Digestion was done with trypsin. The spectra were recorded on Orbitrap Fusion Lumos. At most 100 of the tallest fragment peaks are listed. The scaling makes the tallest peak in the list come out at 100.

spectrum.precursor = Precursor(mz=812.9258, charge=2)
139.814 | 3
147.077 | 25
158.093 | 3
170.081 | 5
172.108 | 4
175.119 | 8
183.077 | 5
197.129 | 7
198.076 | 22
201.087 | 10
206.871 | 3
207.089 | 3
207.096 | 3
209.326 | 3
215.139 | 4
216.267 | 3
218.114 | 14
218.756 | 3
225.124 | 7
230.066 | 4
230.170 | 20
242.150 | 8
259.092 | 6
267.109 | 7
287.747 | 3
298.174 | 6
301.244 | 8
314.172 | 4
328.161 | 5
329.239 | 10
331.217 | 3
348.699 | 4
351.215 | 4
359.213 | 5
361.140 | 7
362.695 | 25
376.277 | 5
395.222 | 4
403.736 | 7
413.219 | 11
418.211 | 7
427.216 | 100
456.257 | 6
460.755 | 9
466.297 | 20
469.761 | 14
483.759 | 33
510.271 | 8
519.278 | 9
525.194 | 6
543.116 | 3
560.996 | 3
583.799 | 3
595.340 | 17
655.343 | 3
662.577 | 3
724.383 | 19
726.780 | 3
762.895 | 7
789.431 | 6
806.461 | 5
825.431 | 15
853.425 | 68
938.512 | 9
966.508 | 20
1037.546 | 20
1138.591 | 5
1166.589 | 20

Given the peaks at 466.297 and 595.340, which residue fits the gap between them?
The gap amounts to 129.043; the matching residue is glutamate (E) at residue mass 129.043.

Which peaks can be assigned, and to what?
y1: 147.077
y2-17: 201.087
y2: 218.114
intact tag: 230.170
int LQ: 242.150
int EE: 259.092
int HE: 267.109
a1: 301.244
int EIA: 314.172
y3-18: 328.161
b1: 329.239
b2: 466.297
b6^2: 483.759
b7-18^2: 510.271
b7^2: 519.278
int HEEE: 525.194
b8^2: 583.799
b3: 595.340
b4: 724.383
a5: 825.431
b5: 853.425
a6: 938.512
b6: 966.508
b7: 1037.546
a8: 1138.591
b8: 1166.589

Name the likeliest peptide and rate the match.
1. [+229.1629]-VHEEEIAELQAQ [very high]

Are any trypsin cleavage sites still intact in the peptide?
None present.

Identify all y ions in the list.
y1 and y2.

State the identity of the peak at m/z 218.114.
The identity of the m/z 218.114 peak is y2: the last 2 residues (AQ), charge 1+.

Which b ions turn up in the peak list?
b1, b2, b3, b4, b5, b6, b7 and b8.